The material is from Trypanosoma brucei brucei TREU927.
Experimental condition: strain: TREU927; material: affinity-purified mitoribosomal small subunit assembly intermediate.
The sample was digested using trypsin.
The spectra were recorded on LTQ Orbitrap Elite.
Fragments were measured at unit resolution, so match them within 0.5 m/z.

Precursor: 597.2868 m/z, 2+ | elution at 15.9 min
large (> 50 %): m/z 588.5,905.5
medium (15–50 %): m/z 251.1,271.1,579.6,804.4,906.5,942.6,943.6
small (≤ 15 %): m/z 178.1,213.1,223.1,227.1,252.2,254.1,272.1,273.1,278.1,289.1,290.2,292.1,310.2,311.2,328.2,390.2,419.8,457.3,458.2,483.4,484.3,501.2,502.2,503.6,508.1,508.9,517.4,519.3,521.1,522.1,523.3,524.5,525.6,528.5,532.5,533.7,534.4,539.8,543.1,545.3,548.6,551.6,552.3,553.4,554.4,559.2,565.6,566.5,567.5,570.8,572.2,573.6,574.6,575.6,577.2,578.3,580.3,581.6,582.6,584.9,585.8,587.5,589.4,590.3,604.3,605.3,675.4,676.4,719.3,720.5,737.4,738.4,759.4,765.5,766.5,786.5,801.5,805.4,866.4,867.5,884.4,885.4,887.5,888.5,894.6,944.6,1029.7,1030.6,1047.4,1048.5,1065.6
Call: C[Carbamidomethyl]KTEAFFYK
Confidence: 99%
Other possibilities: none
Molecular formula: C56H80N12O15S
Calculated mass: 1192.5587 Da
Intensity explained: 55%
Cleavages seen: 8 of 8
Order not shown by the fragments: none
Interpreted peaks: 310.2 = y2, 457.3 = y3, 604.3 = y4, 675.4 = y5, 804.4 = y6, 905.5 = y7, 517.4 = y8++, 289.1 = b2, 390.2 = b3, 519.3 = b4, 737.4 = b6, 884.4 = b7, 1047.4 = b8, 292.1 = y2-H2O, 887.5 = y7-H2O, 271.1 = b2-H2O, 501.2 = b4-H2O, 719.3 = b6-H2O, 866.4 = b7-H2O, 588.5 = p-H2O++, 458.2 = y3 13C, 605.3 = y4 13C, 676.4 = y5 13C, 720.5 = b6-H2O 13C, 738.4 = b6 13C, 805.4 = y6 13C, 885.4 = b7 13C, 906.5 = y7 13C, 1048.5 = b8 13C